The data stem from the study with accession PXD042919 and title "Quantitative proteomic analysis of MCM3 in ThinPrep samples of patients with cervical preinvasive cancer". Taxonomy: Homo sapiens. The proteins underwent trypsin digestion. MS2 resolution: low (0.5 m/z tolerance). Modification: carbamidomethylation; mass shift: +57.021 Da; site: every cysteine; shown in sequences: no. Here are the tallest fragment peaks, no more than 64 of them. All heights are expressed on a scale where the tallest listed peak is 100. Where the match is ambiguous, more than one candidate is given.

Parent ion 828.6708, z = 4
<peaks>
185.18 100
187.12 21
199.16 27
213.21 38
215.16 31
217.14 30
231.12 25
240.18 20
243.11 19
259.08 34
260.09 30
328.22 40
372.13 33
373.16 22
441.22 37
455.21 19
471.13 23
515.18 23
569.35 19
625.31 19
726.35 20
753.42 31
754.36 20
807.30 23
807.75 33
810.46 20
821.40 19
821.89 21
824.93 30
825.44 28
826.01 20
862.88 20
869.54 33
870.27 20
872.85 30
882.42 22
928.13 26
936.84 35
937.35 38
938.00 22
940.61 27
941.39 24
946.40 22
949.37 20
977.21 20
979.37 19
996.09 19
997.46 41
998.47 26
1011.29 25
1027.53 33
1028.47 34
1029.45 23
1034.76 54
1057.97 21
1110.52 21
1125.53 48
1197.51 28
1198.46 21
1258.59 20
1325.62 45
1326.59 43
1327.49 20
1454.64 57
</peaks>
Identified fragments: [(441.22, "y3 +YMK"), (625.31, "y5 +LA"), (997.46, "y8 +NEE"), (1110.52, "y9 +L"), (1197.51, "y10 +S"), (1028.47, "y17(2+)"), (862.88, "y22(3+)"), (185.18, "b3(2+) +RVL"), (726.35, "b6 +DEL"), (940.61, "b8 +TL"), (471.13, "b8(2+)"), (1027.53, "b9 +S"), (807.75, "b14(2+)"), (872.85, "b15(2+) +M"), (937.35, "b16(2+) +Q"), (1057.97, "b18(2+) +IE"), (979.37, "y8-H2O"), (810.46, "b7-NH3 or b21(3+)"), (998.47, "y8+i"), (1198.46, "y10+i")]
Peptide call: RVLDELTLSKTDLEMQIESLNEELAYMK 99%
PTMs: none
Monoisotopic mass: 3310.6676 Da
Error: -4.1 ppm
Bonds covered: 13 of 27
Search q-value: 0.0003
Protein's organism: Homo sapiens